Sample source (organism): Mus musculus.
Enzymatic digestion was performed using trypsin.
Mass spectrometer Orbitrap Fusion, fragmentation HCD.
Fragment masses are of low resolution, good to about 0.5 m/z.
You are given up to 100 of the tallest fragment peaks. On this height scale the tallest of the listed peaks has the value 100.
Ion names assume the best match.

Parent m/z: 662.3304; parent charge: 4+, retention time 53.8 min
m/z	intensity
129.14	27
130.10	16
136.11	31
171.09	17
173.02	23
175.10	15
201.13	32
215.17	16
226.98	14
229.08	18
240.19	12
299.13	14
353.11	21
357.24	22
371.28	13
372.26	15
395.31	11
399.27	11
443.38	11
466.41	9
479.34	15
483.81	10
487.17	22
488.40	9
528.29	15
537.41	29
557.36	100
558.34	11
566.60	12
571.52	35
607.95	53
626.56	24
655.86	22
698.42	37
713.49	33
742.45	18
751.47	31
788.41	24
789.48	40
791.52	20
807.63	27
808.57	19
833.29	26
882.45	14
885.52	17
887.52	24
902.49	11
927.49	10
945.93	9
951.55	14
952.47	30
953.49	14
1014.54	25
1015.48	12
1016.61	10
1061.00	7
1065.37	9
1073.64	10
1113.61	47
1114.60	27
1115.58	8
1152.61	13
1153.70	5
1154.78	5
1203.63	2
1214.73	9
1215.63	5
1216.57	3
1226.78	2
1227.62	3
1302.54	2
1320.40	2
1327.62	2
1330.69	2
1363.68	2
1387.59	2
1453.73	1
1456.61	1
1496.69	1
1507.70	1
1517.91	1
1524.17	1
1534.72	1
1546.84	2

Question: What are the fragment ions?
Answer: 175.10 = y1 +R, 713.49 = y6, 887.52 = y8 +SS, 1113.61 = y10 +PE, 557.36 = y10^2, 1214.73 = y11 +T, 607.95 = y11^2, 751.47 = y14^2 +SSL, 945.93 = y17^2 +EEM, 885.52 = b8, 1014.54 = b9 +E, 742.45 = y14-H2O^2, 371.28 = b3-NH3, 1302.54 = b12-NH3, 1227.62 = b23-H2O^2, 357.24 = y3-NH3 or y6^2, 443.38 = b8^2 or y12^3, 487.17 = b4 or y4, 1015.48 = b9 13C, 1114.60 = y10 13C

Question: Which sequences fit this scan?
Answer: KMQVPTAEEMSSLTPESSPELAKR
Reliability: very high, 99%

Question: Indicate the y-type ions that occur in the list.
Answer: y1, y6, y8, y10, y11, y14 and y17.

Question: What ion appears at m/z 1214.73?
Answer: Ion: y11. m/z: 1214.73. Corresponds to the last 11 residues (TPESSPELAKR), charge 1+.

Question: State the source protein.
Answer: Serine/threonine-protein kinase BRSK1 (Brsk1, Q5RJI5), residues 570 to 593.

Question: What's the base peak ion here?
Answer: That's y10^2 at m/z 557.36, in other words the last 10 residues (PESSPELAKR), charge 2+.